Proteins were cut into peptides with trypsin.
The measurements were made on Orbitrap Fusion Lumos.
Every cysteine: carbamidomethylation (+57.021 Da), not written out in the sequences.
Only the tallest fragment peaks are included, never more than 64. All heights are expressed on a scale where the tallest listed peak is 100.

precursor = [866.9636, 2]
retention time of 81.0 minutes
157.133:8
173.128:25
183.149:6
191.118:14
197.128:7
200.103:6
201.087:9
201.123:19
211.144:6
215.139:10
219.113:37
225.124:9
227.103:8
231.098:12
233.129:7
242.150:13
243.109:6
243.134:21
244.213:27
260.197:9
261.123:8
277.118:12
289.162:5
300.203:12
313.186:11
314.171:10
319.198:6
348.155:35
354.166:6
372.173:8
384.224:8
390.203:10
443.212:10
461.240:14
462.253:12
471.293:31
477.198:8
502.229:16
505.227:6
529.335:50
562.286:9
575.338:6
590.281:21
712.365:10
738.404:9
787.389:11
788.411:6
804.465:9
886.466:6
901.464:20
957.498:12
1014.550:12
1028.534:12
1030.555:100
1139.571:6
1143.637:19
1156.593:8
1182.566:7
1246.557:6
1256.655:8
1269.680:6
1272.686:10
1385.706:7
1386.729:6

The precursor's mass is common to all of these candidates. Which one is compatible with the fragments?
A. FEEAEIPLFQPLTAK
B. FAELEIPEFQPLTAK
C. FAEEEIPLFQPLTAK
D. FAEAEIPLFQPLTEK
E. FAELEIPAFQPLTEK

The answer is B.

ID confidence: 99%
Assignments:
m/z 1030.555: y9
m/z 529.335: y5
m/z 219.113: b2
m/z 348.155: b3
m/z 590.281: b5
m/z 1143.637: y10
m/z 201.123: y2-NH3
m/z 502.229: int PEFQ
m/z 191.118: a2
m/z 461.240: b4
m/z 712.365: int PEFQPL
m/z 314.171: int AEL
m/z 443.212: int AELE
m/z 1272.686: y11
m/z 562.286: a5
m/z 804.465: y7
m/z 319.198: y3